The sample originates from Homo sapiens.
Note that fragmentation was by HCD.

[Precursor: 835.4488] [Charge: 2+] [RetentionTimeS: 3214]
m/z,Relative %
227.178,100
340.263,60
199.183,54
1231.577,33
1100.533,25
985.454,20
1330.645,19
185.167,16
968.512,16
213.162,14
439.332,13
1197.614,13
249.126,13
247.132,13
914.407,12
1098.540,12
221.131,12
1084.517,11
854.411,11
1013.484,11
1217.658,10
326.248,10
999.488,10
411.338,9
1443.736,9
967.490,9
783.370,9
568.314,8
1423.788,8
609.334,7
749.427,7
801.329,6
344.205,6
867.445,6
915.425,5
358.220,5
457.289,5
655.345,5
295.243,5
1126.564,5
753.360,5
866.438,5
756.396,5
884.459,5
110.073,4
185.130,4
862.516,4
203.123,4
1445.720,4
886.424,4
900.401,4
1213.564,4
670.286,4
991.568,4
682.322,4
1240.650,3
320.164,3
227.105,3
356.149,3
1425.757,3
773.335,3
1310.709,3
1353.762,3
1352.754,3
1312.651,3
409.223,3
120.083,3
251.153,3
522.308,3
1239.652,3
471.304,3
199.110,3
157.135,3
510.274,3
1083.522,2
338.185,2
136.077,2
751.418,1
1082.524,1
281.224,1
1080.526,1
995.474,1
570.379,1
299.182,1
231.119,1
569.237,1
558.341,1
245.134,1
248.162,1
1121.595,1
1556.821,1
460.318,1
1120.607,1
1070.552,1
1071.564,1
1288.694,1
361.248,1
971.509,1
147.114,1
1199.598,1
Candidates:
1. LLLVMTDQTSHLALD (99%)
Modifications: none
Molecular formula: C73H124N18O24S
Monoisotopic mass: 1668.8757 Da
Explained intensity: 62%
Protein match: Integrin beta-8 (ITGB8, P26012)
Position in protein: 279-293
Taxon: Homo sapiens
Measured neutral mass: 1668.883 Da
Order not fixed by the main ion series: L14-D15
Marked peaks: immonium H = 110.07; LA-CO internal = 157.14; LA internal = 185.13; LV-CO internal = 185.17; a_2 = 199.18; VM-CO internal = 203.12; LV internal = 213.16; b_2 = 227.18; VM internal = 231.12; y_2 = 247.13; HL internal = 251.15; LLV internal = 326.25; SHL internal = 338.19; b_3 = 340.26; LVM internal = 344.21; SHLA internal = 409.22; a_4 = 411.34; b_4 = 439.33; LLVM internal = 457.29; y_5 = 568.31; b_5 = 570.38; y_6 = 655.35; y_7 = 756.40; y_8-H2O = 866.44; y_8 = 884.46; y_9 = 999.49; y_10-H2O = 1082.52; y_10-H2O iso1 = 1083.52; y_10 = 1100.53; y_11-H2O = 1213.56; y_11 = 1231.58; b_11 = 1239.65; b_11 iso1 = 1240.65; y_12-H2O = 1312.65; y_12 = 1330.65; b_12 = 1352.75; b_12 iso1 = 1353.76; b_13 = 1423.79; y_13 = 1443.74; y_14 = 1556.82